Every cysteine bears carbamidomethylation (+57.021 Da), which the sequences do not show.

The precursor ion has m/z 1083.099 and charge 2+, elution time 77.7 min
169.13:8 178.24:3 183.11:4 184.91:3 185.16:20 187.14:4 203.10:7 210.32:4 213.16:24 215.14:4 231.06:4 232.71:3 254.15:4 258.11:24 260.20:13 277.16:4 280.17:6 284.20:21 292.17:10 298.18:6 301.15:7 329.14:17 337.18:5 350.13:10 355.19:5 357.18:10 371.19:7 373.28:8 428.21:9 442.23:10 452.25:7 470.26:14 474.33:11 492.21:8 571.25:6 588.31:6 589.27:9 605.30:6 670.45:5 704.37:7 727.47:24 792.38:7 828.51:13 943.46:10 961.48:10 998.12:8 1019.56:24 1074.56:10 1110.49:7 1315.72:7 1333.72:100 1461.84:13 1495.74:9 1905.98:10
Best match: LVAADAYKPSGTYTGPVTLIK, firm, 99%
Calculated monoisotopic mass: 2164.1780 Da
Cleavages seen: 11 of 20
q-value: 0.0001
Protein: Fatty acid synthase (g.38089, A0A1B6G8I5)
Location: 346-366
Measured neutral mass: 2164.183 Da
Stretches of unproven order: L1-V2, A4-D5, A6-Y7, P9-Y13, P16-V17, I20-K21
Ions assigned:
ion	m/z
a2	185.16
int TL-CO	187.14
b2	213.16
int TL	215.14
int GPV	254.15
int AAD	258.11
y2	260.20
int PVT-H2O	280.17
b3	284.20
int YK	292.17
int PVT	298.18
int AADA	329.14
int DAY	350.13
int VAAD	357.18
y3	373.28
b5-H2O	452.25
b5	470.26
y4	474.33
y6	670.45
b7	704.37
y7	727.47
y8	828.51
y13-H2O	1315.72
y13	1333.72
y14	1461.84
b15	1495.74
b19	1905.98

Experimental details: The sample: organism: Cuerna striata; material: spermatostyles (pooled from several males); extract: SDS-PAGE gel slice, in-gel tryptic digest; fraction: gel slice 2. The digesting enzyme was trypsin. The peptides were measured on Orbitrap Fusion Lumos.